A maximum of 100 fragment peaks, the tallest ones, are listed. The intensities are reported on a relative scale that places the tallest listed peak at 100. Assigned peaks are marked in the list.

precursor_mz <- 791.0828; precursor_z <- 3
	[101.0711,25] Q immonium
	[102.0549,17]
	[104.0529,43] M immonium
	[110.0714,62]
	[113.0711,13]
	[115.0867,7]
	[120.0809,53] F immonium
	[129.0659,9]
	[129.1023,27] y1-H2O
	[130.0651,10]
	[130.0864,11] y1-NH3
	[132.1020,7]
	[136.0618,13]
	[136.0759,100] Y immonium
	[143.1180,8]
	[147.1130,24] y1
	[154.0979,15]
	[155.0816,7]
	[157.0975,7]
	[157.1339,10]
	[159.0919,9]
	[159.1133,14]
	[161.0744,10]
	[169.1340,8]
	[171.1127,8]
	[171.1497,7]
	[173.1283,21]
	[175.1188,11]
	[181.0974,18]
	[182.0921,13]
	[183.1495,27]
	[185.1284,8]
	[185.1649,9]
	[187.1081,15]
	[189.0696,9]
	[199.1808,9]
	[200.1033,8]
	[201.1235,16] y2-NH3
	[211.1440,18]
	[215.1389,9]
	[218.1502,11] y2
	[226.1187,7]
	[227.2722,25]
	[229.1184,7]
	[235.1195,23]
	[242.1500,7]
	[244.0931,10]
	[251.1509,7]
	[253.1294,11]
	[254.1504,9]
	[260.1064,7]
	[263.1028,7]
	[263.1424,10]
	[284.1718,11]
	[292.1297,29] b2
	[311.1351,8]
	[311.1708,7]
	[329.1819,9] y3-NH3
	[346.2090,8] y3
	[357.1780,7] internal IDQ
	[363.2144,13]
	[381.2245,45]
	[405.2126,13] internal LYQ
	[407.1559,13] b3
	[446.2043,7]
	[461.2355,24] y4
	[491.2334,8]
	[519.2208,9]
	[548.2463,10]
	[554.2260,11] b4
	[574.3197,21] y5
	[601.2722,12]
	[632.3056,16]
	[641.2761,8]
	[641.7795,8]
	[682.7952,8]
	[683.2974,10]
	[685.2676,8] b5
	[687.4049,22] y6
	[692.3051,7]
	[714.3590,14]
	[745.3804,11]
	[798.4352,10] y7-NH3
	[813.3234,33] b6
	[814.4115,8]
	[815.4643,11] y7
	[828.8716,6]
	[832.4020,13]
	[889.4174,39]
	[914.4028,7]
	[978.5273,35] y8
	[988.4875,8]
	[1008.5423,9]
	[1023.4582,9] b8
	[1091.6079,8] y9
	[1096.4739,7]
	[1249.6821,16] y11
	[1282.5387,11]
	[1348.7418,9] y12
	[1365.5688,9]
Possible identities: {"YQDFMQPLVGTLYQLIDQAK": "90%"}
Modified residues: none | Calculated monoisotopic mass: 2370.1930 Da | Error: +14.2 ppm | Explained intensity: 41% | Backbone bonds with an ion: 16 of 19 | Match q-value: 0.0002 | Neutral mass: 2370.227 Da | Stretches of unproven order: Y1-Q2, P7-L8, G10-T11

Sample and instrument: Enzymatic digestion was performed using trypsin. Fragmentation by HCD.